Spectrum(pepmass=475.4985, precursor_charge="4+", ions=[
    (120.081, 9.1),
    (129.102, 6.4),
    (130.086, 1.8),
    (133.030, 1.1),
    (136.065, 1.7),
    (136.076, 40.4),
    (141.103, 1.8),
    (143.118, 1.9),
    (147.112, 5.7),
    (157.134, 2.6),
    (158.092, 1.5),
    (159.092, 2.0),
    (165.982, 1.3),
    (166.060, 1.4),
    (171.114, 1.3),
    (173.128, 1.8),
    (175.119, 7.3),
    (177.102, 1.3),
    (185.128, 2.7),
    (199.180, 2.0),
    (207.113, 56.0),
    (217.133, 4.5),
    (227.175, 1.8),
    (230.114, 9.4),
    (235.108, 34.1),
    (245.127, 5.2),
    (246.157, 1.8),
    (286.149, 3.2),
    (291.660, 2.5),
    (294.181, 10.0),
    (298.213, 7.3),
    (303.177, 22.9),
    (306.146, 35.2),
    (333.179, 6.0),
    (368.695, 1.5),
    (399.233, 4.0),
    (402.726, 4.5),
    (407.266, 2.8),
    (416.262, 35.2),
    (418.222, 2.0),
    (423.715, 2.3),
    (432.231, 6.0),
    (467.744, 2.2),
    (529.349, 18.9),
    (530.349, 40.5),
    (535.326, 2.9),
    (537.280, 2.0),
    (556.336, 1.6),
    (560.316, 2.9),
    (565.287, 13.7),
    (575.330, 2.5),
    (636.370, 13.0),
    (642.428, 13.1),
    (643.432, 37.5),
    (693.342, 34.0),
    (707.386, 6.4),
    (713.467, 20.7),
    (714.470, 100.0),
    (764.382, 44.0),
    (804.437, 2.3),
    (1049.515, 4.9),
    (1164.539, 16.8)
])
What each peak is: y1 = 147.112; y2 = 294.181; y3 = 407.266; y4 = 535.326; y5 = 636.370; b5 = 565.287; b6 = 693.342; b7 = 764.382; b8^2 = 432.231; b9^2 = 467.744; b10 = 1049.515; b11 = 1164.539; y1-H2O = 129.102; y1-NH3 = 130.086; b8-NH3^2 = 423.715; F immonium = 120.081
Top candidate: RDGVHQAVADDVTQIFK - very strong, 99%
Mods: none | Formula: C82H131N25O27 | Calculated monoisotopic mass: 1897.9646 Da | Precursor mass error: +0.1 ppm | Matched intensity: 24% | Backbone bonds with an ion: 12 of 16 | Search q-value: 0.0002 | Residues the ladder does not order: R1-H5

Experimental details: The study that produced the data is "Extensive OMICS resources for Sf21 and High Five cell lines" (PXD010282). Organisms in this study: Spodoptera frugiperda and Trichoplusia ni. Recorded for this sample: strain: High Five; material: cells; extract: tryptic peptides, high pH reversed-phase prefractionated; method: MaxQuant Andromeda peak list, HCD FTMS. Digest: trypsin. Fragments with a clear isotope pattern were recalculated as singly charged ions.